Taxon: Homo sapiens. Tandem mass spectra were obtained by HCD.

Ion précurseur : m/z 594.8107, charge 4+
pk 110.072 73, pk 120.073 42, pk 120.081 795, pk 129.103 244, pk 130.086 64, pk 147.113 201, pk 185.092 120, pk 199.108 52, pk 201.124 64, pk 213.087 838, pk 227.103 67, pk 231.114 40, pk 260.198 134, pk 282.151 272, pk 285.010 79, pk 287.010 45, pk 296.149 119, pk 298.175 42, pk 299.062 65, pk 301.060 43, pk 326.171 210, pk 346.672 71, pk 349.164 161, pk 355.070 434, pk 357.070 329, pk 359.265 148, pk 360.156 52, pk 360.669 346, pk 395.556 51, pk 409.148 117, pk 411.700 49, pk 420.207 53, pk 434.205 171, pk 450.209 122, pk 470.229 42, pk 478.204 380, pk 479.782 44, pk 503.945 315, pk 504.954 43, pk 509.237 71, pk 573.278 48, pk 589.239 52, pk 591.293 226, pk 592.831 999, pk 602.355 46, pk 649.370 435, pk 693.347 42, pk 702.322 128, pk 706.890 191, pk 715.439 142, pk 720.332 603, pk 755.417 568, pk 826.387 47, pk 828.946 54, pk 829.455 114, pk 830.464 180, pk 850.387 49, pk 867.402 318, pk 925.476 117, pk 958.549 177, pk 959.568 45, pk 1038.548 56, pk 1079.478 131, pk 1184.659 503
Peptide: PNHEIEFPDIPEKDLQDVLK (confident)
Mods: none
Monoisotopic mass: 2375.2009 Da
Precursor error: +5.4 ppm
From protein: Dual specificity protein kinase TTK (TTK, P33981)
Protein positions: 750-769
Species: Homo sapiens
Stretches of unproven order: P1-H3, P11-E12, Q16-D17
Assigned peaks: 592.83 y10++, 213.09 internal PD, 120.08 imm(F), 720.33 b6, 755.42 y13++, 1184.66 y10, 649.37 y11++, 478.20 b4, 360.67 b6++, 867.40 b7, 503.95 y13+++, 129.10 y1-H2O, 591.29 b5, 326.17 internal PDI, 147.11 y1, 706.89 y12++, 830.46 y7, 958.55 y8, 434.21 b7++, 349.16 b3, 359.27 y3, 715.44 y6, 260.20 y2, 1079.48 b9, 702.32 b6-H2O, 450.21 a4, 185.09 internal PD-CO, 296.15 b5++, 110.07 imm(H), 509.24 internal HEIE, 227.10 internal PE, 130.09 y1-NH3, 828.95 y14++, 199.11 internal PE-CO, 360.16 internal FPD, 395.56 y10+++, 850.39 b7-NH3, 573.28 b5-H2O, 602.36 y5, 479.78 y8++, 470.23 internal PEKD